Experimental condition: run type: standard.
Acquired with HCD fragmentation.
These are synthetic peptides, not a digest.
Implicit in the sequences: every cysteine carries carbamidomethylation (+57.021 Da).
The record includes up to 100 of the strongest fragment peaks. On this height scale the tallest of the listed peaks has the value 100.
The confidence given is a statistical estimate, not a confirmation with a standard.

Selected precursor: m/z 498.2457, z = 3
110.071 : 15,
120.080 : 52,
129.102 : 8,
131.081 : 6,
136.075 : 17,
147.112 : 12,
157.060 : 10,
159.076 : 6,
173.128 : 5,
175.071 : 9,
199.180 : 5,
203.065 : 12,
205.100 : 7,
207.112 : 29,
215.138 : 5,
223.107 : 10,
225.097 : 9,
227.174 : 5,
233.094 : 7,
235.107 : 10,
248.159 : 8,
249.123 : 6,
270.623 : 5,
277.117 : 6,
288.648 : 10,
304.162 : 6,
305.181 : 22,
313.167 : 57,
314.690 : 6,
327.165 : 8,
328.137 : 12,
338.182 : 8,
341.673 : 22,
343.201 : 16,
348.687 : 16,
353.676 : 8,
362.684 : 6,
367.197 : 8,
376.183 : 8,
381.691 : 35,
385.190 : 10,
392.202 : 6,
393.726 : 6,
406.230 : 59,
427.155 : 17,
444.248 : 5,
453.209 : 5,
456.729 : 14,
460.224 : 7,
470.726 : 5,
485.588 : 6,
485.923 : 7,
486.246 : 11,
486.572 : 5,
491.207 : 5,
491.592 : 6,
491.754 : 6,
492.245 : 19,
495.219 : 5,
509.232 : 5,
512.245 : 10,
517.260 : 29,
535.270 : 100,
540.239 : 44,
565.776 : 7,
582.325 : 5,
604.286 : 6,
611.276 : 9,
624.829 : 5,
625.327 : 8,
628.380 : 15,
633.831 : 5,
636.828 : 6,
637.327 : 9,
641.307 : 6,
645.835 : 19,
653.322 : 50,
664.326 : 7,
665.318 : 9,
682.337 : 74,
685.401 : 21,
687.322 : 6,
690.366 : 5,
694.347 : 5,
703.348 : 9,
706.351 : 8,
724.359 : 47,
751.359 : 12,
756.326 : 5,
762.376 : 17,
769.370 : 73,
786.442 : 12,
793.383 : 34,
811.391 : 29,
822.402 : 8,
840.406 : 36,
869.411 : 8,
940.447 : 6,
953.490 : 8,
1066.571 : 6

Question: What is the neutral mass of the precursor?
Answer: Subtract 1.00728 from the m/z and multiply the result by 3: 1491.715 Da.

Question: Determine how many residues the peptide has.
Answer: It contains 14 residues.

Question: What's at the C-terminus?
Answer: It is lysine (K).

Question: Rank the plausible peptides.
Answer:
* SDSHLLASFETGTK | 99%

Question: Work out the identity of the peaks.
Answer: 535.270 -> y5; 682.337 -> y6; 769.370 -> y7; 406.230 -> y4; 120.080 -> imm F; 653.322 -> b6; 724.359 -> b7; 540.239 -> b5; 840.406 -> y8; 793.383 -> b8-H2O; 517.260 -> y5-H2O; 811.391 -> b8; 207.112 -> SF-CO internal; 341.673 -> y6 2+; 305.181 -> y3; 492.245 -> precursor-H2O 3+; 645.835 -> y12 2+; 427.155 -> b4; 110.071 -> imm H; 147.112 -> y1; 203.065 -> b2; 751.359 -> y7-H2O; 235.107 -> SF internal; 385.190 -> y7 2+; 512.245 -> a5; 175.071 -> a2; 637.327 -> y12-NH3 2+; 703.348 -> y13 2+; 225.097 -> SH internal; 353.676 -> b7-H2O 2+; 338.182 -> SHL internal; 625.327 -> a6; 129.102 -> y1-H2O; 822.402 -> y8-H2O; 248.159 -> y2; 327.165 -> b6 2+; 706.351 -> b7-H2O; 953.490 -> y9; 376.183 -> y7-H2O 2+; 664.326 -> y6-H2O; 940.447 -> b9-H2O; 131.081 -> AS-CO internal; 1066.571 -> y10; 636.828 -> y12-H2O 2+; 362.684 -> b7 2+; 159.076 -> AS internal; 249.123 -> FE-CO internal; 277.117 -> FE internal; 694.347 -> y13-H2O 2+; 199.180 -> LL-CO internal; 470.726 -> b9-H2O 2+; 270.623 -> b5 2+; 453.209 -> DSHL internal; 227.174 -> LL internal